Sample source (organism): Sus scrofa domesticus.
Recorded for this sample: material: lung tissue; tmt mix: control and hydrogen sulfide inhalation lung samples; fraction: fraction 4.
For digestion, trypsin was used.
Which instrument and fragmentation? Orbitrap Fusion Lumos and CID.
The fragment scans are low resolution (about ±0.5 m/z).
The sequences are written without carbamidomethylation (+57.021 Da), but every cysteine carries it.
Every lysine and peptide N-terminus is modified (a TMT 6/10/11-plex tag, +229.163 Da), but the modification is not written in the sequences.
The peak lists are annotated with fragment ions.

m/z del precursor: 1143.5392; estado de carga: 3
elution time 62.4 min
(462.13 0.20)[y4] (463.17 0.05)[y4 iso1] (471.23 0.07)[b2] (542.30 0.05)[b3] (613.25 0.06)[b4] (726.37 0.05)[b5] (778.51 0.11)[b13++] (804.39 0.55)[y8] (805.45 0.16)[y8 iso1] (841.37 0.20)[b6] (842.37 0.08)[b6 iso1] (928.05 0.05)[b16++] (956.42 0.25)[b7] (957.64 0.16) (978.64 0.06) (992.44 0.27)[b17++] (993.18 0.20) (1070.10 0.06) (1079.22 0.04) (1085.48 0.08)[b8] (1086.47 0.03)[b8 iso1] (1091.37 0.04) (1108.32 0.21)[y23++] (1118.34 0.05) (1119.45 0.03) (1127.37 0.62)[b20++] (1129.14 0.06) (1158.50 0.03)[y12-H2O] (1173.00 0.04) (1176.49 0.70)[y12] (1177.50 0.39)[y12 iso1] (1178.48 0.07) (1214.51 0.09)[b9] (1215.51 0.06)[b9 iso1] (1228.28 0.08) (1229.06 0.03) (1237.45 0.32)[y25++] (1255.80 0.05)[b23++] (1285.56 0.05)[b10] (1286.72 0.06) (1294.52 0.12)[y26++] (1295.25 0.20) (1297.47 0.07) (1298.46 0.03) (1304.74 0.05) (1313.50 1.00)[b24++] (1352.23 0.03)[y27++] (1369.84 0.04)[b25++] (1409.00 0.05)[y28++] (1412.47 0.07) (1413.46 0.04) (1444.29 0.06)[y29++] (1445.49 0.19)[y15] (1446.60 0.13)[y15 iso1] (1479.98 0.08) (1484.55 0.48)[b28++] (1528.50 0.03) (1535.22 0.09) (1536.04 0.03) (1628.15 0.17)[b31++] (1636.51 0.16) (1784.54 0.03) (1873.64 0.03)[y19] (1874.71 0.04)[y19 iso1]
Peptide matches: {"LQAALDDEEAGGRPAMEPGN[Deamidated]GSLDLGGDSAER": "90%"}
Theoretical neutral mass: 3427.6001 Da
Precursor mass error: -1.3 ppm
Share of listed intensity explained: 79%
Precursor neutral mass: 3427.596 Da
Stretches of unproven order: L1-Q2, G11-R13, P14-M16, P18-N20, G21-L23, G26-D28, S29-E31